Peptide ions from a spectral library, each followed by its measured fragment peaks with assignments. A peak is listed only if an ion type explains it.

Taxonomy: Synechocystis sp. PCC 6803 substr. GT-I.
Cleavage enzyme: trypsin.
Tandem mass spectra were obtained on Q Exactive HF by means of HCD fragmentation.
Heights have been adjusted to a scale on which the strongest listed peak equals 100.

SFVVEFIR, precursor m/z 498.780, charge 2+
72.081,48.1 [imm. V]
86.097,27.9 [imm. L/I]
120.081,10.9 [imm. F]
158.092,1.0 [y_1-NH3]
171.149,9.7 [int. VV-CO]
175.119,10.5 [y_1]
199.144,4.9 [int. VV]
207.113,100.0 [a_2]
219.149,3.3 [int. FV-CO]
229.118,2.5 [int. VE]
235.108,52.9 [b_2]
247.144,1.7 [int. FV]
261.160,1.2 [int. FI]
271.176,2.8 [y_2-NH3]
277.118,1.0 [int. EF]
288.203,2.2 [y_2]
328.187,1.6 [int. VVE]
332.193,2.1 [y_5++]
334.176,10.0 [b_3]
376.186,2.2 [int. VEF]
418.244,2.2 [y_3-NH3]
435.271,10.9 [y_3]
546.304,1.3 [y_4-H2O]
564.314,24.5 [y_4]
663.383,42.0 [y_5]
762.451,33.3 [y_6]
Estimated confidence: confident

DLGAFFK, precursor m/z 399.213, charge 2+
84.081,2.5 [imm. K-NH3]
86.097,18.7 [imm. L/I]
88.040,3.2 [a_1]
120.081,15.9 [imm. F]
129.102,6.7 [y_1-H2O]
130.086,3.3 [y_1-NH3]
147.113,9.6 [y_1]
201.124,100.0 [a_2]
229.119,7.9 [b_2]
276.135,17.8 [int. GAF]
276.171,2.5 [y_2-H2O]
286.140,2.4 [b_3]
294.182,16.7 [y_2]
423.203,1.5 [int. GAFF]
441.250,5.3 [y_3]
512.288,2.1 [y_4]
569.309,21.4 [y_5]
Estimated confidence: confident

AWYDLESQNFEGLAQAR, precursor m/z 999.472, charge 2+
157.134,14.3 [int. LA-CO]
159.092,9.5 [imm. W]
175.119,21.0 [y_1]
185.129,11.9 [int. LA]
200.103,11.9 [int. AQ]
216.098,4.2 [int. SQ]
230.129,21.2 [a_2]
243.133,5.7 [int. LE]
246.156,16.3 [y_2]
258.124,82.6 [b_2]
271.140,7.2 [int. AQA]
279.097,8.0 [int. YD]
374.215,20.5 [y_3]
392.181,7.8 [int. YDL]
421.187,5.6 [b_3]
445.252,36.1 [y_4]
465.177,9.8 [int. WYD]
521.223,5.8 [int. YDLE]
536.215,21.6 [b_4]
558.335,7.8 [y_5]
615.358,40.5 [y_6]
621.304,11.1 [a_5]
649.299,7.5 [b_5]
744.400,27.6 [y_7]
778.339,5.9 [b_6]
891.469,26.9 [y_8]
988.482,5.6 [y_9-NH3]
1005.512,48.0 [y_9]
1116.549,7.2 [y_10-NH3]
1133.572,29.1 [y_10]
1203.577,10.9 [y_11-NH3]
1220.603,100.0 [y_11]
1331.635,6.8 [y_12-H2O]
1332.625,10.9 [y_12-NH3]
1349.646,65.5 [y_12]
1462.731,23.2 [y_13]
1577.758,33.3 [y_14]
1740.823,20.8 [y_15]
Estimated confidence: confident